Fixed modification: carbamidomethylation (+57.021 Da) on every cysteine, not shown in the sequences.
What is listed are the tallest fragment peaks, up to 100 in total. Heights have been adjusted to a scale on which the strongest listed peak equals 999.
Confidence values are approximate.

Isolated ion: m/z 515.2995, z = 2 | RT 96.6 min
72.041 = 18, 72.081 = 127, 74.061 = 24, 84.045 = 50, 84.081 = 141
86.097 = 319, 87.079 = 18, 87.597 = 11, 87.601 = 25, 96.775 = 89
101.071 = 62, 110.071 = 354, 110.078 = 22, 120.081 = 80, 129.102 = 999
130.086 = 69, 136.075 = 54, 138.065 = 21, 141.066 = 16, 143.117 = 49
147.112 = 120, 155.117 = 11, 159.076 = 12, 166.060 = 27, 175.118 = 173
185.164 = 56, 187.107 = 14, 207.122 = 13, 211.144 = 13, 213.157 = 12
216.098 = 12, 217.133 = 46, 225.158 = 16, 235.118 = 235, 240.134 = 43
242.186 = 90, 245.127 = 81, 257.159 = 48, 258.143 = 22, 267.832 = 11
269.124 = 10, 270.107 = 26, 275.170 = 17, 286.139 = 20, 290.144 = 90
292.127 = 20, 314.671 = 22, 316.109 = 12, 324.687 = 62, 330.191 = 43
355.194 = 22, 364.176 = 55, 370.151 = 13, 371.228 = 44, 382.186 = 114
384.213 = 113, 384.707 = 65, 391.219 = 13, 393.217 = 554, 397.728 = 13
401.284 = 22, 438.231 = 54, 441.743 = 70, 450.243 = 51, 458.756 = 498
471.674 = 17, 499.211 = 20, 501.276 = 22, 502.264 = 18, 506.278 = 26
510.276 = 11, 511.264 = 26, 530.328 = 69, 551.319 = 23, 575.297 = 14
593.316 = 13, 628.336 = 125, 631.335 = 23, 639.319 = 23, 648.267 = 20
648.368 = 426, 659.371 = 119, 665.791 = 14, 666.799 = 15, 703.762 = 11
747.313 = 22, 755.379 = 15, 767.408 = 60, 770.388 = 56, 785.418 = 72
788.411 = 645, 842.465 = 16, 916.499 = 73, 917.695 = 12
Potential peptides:
#1 IKEEELLR (confident, 99%)
Mass error: -2.1 ppm
Matched intensity: 31%
Neutral mass: 1028.584 Da
Stretches of unproven order: none
Identified fragments:
- 84.045: immonium E-18
- 84.081: immonium K-17
- 86.097: immonium L/I
- 175.118: y1
- 225.158: b2-17
- 242.186: b2
- 330.191: y5^2
- 371.228: b3
- 401.284: y3
- 450.243: y7-17^2
- 458.756: y7^2
- 530.328: y4
- 659.371: y5
- 788.411: y6
- 916.499: y7
Probably co-isolated: FPHPIYQK [z=2] - y1 147.112, b2 245.127, y2 275.170, b3 382.186, y3 438.231, y4 551.319, y5 648.368, b6 755.379

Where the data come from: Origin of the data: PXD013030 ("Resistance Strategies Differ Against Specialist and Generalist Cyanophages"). Sample details: organism: Synechococcus; treatment: cyanophage infection. The protein sample was treated with trypsin for digestion. Spectra were recorded on Q Exactive using HCD fragmentation.